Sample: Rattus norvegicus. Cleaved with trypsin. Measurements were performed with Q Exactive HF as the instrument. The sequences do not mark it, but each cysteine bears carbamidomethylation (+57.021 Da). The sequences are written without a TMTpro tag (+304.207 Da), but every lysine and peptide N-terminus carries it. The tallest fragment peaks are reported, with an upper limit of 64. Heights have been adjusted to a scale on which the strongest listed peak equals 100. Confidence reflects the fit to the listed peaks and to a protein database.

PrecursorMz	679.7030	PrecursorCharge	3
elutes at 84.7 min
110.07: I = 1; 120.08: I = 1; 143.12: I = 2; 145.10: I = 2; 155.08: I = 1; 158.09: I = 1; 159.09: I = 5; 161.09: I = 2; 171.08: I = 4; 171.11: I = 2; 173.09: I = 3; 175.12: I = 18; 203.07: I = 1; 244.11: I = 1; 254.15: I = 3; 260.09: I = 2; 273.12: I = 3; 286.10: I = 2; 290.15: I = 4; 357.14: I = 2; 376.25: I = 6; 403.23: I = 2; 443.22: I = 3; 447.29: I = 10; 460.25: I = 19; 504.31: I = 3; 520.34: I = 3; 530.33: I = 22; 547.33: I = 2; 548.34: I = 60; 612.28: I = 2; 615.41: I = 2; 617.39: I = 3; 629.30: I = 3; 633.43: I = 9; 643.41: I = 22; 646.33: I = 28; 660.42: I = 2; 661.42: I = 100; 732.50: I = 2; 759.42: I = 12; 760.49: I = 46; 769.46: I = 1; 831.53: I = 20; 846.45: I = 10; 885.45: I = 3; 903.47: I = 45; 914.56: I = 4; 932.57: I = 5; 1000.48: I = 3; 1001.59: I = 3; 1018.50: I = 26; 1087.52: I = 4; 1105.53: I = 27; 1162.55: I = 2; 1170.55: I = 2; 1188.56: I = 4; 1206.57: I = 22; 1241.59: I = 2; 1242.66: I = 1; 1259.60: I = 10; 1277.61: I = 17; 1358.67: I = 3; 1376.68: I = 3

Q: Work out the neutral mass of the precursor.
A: With 1.00728 as the proton mass, (m/z − 1.00728) × 3 = 2036.087 Da.

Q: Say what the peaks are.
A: {"y1": 175.12, "y2": 290.15, "y3": 403.23, "y4": 460.25, "y5": 646.33, "y6": 759.42, "y7": 846.45, "y8": 903.47, "y9": 1018.50, "y10": 1105.53, "y11": 1206.57, "y12": 1277.61, "y13": 1376.68, "b1": 376.25, "b2": 447.29, "b3": 548.34, "b4": 661.42, "b5": 760.49, "b6": 831.53, "b7": 932.57, "y1-NH3": 158.09, "y2-NH3": 273.12, "y4-NH3": 443.22, "y5-NH3": 629.30, "y8-H2O": 885.45, "y9-H2O": 1000.48, "y10-H2O": 1087.52, "y11-H2O": 1188.56, "y12-H2O": 1259.60, "y13-H2O": 1358.67, "b3-H2O": 530.33, "b4-H2O": 643.41, "b7-H2O": 914.56, "b8-H2O": 1001.59, "a3": 520.34, "a4": 633.43, "a5": 732.50, "internal VA-CO": 143.12, "internal AT-CO": 145.10, "internal AT-H2O": 155.08, "internal VA": 171.11, "internal AT": 173.09, "internal SD": 203.07, "internal WG": 244.11, "internal SDG": 260.09, "W immonium": 159.09}

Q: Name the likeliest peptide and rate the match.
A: AATIVATSDGSLWGLDR
Assignment confidence: confident

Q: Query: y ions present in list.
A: y1, y2, y3, y4, y5, y6, y7, y8, y9, y10, y11, y12 and y13.

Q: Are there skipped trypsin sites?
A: None.

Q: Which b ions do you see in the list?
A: b1, b2, b3, b4, b5, b6 and b7.